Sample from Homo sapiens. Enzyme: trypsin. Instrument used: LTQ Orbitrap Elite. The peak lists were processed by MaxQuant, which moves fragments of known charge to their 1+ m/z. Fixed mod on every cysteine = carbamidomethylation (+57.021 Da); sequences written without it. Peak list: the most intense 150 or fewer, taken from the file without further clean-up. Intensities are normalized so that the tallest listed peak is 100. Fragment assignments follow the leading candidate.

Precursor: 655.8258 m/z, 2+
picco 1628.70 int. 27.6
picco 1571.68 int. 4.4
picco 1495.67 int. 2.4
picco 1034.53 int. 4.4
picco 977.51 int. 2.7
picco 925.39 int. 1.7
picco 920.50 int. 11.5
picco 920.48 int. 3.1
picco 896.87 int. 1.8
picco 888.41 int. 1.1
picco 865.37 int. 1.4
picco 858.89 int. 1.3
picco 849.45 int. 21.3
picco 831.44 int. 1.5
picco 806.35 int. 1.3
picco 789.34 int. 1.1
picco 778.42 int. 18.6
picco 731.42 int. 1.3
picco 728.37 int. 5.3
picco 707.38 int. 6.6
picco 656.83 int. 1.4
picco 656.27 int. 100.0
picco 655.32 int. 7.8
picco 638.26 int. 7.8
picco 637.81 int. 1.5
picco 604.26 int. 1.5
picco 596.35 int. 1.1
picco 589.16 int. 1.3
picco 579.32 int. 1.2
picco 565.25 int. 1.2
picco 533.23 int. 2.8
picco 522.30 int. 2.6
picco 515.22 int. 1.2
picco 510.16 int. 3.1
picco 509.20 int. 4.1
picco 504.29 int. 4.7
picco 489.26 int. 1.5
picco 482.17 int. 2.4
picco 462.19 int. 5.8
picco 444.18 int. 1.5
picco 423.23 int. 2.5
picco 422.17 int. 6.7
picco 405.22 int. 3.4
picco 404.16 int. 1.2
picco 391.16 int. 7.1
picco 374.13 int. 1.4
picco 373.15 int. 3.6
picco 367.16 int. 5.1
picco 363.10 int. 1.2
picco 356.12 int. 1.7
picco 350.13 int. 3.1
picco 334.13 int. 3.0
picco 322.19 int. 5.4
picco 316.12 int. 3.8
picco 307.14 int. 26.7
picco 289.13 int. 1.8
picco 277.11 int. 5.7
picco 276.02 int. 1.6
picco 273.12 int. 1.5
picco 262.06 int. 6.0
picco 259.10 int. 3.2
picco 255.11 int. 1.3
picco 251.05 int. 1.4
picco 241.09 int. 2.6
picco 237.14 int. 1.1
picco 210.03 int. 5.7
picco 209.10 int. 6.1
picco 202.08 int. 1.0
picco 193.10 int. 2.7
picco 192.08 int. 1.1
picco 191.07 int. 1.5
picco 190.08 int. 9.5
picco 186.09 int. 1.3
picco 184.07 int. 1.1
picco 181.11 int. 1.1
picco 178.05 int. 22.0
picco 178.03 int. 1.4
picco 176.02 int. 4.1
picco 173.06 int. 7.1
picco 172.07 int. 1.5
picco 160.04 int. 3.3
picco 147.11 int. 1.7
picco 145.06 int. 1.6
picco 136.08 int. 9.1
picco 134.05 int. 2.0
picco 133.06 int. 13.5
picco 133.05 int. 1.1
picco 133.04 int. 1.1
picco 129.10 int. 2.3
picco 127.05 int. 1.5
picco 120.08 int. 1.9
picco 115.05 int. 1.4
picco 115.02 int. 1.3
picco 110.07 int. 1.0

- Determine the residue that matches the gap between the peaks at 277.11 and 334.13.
  A difference of 57.02 is observed; it matches glycine (G), residue mass 57.02.

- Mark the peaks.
  133.06 = y1 | 190.08 = y2 | 277.11 = y3 | 334.13 = y4 | 391.16 = y5 | 462.19 = y6 | 533.23 = y7 | 604.26 = y8 | 789.34 = y10 | 888.41 = y11 | 209.10 = b2 | 322.19 = b3 | 423.23 = b4 | 522.30 = b5 | 579.32 = b6 | 707.38 = b7 | 778.42 = b8 | 849.45 = b9 | 920.50 = b10 | 977.51 = b11 | 489.26 = b11 2+ | 1034.53 = b12 | 115.05 = y1-H2O | 172.07 = y2-H2O | 173.06 = y2-NH3 | 259.10 = y3-H2O | 316.12 = y4-H2O | 373.15 = y5-H2O | 374.13 = y5-NH3 | 444.18 = y6-H2O | 515.22 = y7-H2O | 405.22 = b4-H2O | 504.29 = b5-H2O | 831.44 = b9-H2O | 181.11 = a2 | 127.05 = internal GS-H2O | 145.06 = internal GS | 184.07 = internal GGS-H2O | 186.09 = internal GQ | 202.08 = internal GGS | 273.12 = internal AGGS | 110.07 = immonium H

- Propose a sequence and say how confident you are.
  {"AHLTVGQAAAGGSGN": "secure, 99%"}

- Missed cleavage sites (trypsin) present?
  No.

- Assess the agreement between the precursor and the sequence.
  By calculation the m/z is 655.8260, which means an error of -0.3 ppm.

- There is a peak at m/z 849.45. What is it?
  m/z 849.45, ion b9, the first 9 residues (AHLTVGQAA), charge 1+.